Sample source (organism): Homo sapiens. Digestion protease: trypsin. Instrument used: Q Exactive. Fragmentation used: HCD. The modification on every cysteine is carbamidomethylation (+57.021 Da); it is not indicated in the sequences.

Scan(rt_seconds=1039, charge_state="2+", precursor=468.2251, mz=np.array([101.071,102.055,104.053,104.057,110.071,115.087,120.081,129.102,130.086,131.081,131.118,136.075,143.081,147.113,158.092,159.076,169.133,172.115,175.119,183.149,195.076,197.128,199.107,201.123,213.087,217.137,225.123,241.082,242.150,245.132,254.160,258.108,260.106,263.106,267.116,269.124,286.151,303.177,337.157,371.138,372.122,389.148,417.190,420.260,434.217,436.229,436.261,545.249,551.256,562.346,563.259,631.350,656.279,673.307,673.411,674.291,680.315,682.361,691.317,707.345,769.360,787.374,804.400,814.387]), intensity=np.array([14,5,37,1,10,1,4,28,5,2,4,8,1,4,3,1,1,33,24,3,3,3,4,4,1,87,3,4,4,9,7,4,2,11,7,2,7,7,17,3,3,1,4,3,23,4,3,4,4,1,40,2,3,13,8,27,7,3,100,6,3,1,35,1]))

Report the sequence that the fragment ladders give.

A precursor at m/z 468.2251 with charge 2+ means a neutral mass of 934.436 Da.

Starting from water plus a proton (19.018), the y series reads from the C-terminus:
y1 175.119: +156.101 = R
y2 303.177: +128.058 = Q
y3 434.217: +131.040 = M
y4 563.259: +129.042 = E
y5 691.317: +128.058 = Q
y6 804.400: +113.083 = L/I
From the last y ion to the intact peptide (MH+): 131.04 = M

The peptide that matches is MLQEMQR, with a calculated mass of 934.436 Da. These steps cannot tell L from I.

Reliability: 99%
Marked peaks:
101.071  imm. Q
102.055  imm. E
104.053  imm. M
158.092  y1-NH3
175.119  y1
217.137  a2
242.150  int LQ
245.132  b2
258.108  int QE
260.106  int MQ
286.151  y2-NH3
303.177  y2
337.157  y5-H2O++
371.138  int QEM-H2O
389.148  int QEM
417.190  y3-NH3
434.217  y3
545.249  y4-H2O
563.259  y4
673.307  y5-H2O
674.291  y5-NH3
691.317  y5
787.374  y6-NH3
804.400  y6